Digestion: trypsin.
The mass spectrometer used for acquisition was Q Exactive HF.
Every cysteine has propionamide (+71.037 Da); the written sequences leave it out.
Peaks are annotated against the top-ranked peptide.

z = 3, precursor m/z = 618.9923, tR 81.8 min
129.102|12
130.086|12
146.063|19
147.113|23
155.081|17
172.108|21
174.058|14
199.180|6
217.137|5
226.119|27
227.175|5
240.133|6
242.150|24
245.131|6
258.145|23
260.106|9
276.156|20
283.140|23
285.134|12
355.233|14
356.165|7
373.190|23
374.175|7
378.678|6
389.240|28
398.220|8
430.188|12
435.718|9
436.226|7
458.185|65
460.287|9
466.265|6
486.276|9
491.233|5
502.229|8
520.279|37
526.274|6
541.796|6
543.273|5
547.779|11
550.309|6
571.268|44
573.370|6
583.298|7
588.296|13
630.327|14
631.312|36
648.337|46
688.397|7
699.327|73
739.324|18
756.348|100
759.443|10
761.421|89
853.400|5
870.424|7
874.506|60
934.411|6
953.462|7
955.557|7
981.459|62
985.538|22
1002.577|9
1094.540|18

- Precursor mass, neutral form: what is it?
  1853.955 Da, obtained as 3 × (m/z − 1.00728).

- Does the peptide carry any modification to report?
  Yes, the following: acetylation on the N-terminus.

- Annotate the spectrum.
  {"y1 +K": 147.113, "y2 +E": 276.156, "y3 +L": 389.240, "y4 +M": 520.279, "y5 +Q": 648.337, "y6 +L": 761.421, "y7 +L": 874.506, "y9^2 +PQ": 550.309, "b1 +[Acetyl]-M": 174.058, "b3 +FH": 458.185, "b4 +L": 571.268, "b5 +Q": 699.327, "b6 +G": 756.348, "b6^2": 378.678, "b7 +P": 853.400, "b8 +Q": 981.459, "b8^2": 491.233, "b9 +L": 1094.540, "b9^2": 547.779, "y1-H2O": 129.102, "y1-NH3": 130.086, "y2-H2O": 258.145, "y5-H2O": 630.327, "y5-NH3": 631.312, "y8-NH3": 985.538, "y9-NH3^2": 541.796, "b6-NH3": 739.324, "a1": 146.063, "a3": 430.188, "a4": 543.273, "a8": 953.462, "GP internal": 155.081, "LL-CO internal": 199.180, "ML-CO internal": 217.137, "PQ internal": 226.119, "LL internal": 227.175, "LQ internal": 242.150, "ML internal": 245.131, "QM internal": 260.106, "QGP internal": 283.140, "FH internal": 285.134, "QLL internal": 355.233, "MLE-H2O internal": 356.165, "LQM internal": 373.190, "MLE internal": 374.175, "FHL internal": 398.220, "HLQG internal": 436.226, "LLQM internal": 486.276, "QMLE internal": 502.229, "FHLQ internal": 526.274}

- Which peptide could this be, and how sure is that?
  [Acetyl]-MFHLQGPQLLQMLEK
Estimated confidence: high

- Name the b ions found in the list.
  b1, b3, b4, b5, b6, b7, b8 and b9.

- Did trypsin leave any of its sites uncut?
  No missed sites.